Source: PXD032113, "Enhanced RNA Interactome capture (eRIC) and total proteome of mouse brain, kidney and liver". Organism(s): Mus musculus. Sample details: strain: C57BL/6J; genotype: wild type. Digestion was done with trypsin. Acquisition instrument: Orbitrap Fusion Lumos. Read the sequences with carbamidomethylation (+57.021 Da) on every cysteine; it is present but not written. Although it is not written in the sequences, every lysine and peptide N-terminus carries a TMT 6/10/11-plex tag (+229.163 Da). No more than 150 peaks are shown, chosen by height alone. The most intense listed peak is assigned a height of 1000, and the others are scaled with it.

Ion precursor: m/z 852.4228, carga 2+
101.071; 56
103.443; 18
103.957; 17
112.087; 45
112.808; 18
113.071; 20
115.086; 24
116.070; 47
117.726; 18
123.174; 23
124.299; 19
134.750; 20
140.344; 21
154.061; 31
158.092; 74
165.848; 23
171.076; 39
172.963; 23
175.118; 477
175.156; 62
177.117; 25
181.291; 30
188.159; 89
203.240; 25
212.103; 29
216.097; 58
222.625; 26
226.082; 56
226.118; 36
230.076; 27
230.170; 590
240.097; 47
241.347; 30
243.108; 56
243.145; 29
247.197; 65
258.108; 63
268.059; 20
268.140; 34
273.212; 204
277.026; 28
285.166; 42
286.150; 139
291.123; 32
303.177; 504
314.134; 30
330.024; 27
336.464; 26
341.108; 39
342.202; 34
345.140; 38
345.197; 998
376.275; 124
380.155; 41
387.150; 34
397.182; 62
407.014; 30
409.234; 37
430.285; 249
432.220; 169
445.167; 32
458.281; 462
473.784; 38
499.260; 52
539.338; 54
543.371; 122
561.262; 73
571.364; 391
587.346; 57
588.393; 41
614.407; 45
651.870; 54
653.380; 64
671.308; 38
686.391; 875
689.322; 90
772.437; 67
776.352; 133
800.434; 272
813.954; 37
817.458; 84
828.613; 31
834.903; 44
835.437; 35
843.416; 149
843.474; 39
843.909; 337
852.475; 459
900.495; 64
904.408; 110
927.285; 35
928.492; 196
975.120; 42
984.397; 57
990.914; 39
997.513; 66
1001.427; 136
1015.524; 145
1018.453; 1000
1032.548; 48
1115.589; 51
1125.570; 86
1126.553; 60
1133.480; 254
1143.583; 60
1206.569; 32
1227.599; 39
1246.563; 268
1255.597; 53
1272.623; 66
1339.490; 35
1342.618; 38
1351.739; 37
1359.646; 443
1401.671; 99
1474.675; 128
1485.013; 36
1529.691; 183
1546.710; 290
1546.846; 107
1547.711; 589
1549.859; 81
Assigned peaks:
175.118  y1 +R
303.177  y2 +Q
432.220  y3 +E
561.262  y4 +E
689.322  y5 +Q
776.352  y6 +S
904.408  y7 +Q
1018.453  y8 +N
1133.480  y9 +D
1246.563  y10 +L
1359.646  y11 +L
345.197  b1 +D
458.281  b2 +L
571.364  b3 +L
686.391  b4 +D
800.434  b5 +N
928.492  b6 +Q
1015.524  b7 +S
1143.583  b8 +Q
1272.623  b9 +E
1401.671  b10 +E
158.092  y1-NH3
285.166  y2-H2O
286.150  y2-NH3
671.308  y5-H2O
1001.427  y8-NH3
1342.618  y11-NH3
997.513  b7-H2O
1125.570  b8-H2O
1126.553  b8-NH3
1255.597  b9-NH3
430.285  a2
543.371  a3
772.437  a5
900.495  a6
1115.589  a8
843.416  precursor-H2O++
843.909  precursor-NH3++
216.097  internal QS
230.076  internal DN
240.097  internal QE-H2O
243.108  internal NQ
258.108  internal QE
342.202  internal LLD
345.140  internal SQE
387.150  internal QEE
445.167  internal DNQS
101.071  imm Q
112.087  imm R-NH3
230.170  intact tag
Top hit: DLLDNQSQEEQR, 99%
Modified residues: only the fixed ones | Molecular formula: C66[13C]4H115N20[15N]O28 | Calculated mass: 1702.8325 Da | Precursor error: -0.9 ppm | Intensity explained: 69% | Protein's organism: Mus musculus | Precursor neutral mass: 1702.831 Da